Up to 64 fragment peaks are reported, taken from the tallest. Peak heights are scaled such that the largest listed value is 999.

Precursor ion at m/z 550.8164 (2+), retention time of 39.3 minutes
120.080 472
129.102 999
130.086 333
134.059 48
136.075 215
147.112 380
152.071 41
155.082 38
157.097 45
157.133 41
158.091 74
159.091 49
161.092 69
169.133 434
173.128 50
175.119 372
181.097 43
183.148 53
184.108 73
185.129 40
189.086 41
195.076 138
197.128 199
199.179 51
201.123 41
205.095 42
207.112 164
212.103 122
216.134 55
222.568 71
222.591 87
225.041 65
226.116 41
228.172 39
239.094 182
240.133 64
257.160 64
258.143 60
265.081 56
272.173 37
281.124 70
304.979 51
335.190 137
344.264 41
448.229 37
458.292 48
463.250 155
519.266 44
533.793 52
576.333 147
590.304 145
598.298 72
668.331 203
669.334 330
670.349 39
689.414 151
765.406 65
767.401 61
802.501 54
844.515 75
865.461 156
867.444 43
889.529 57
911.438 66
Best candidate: NPSILIQSTK
P(correct): 0.99
Could also be: none found
Mods: none
Monoisotopic mass: 1099.6237 Da
Precursor mass error: -5.0 ppm
Backbone bonds with an ion: 7 of 9
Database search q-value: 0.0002
Order not shown by the fragments: N1-P2, S8-T9
Fragment matches: 129.10 -> y1-H2O, 130.09 -> y1-NH3, 147.11 -> y1, 184.11 -> a2, 195.08 -> b2-NH3, 212.10 -> b2, 281.12 -> b3-H2O, 335.19 -> y3, 463.25 -> y4, 576.33 -> y5, 689.41 -> y6, 802.50 -> y7, 889.53 -> y8

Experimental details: The biological material was derived from Mus musculus. Sample conditions: material: male germ cells; fraction: fraction 4. Proteins were proteolysed with trypsin. Measured on Q Exactive HF (HCD).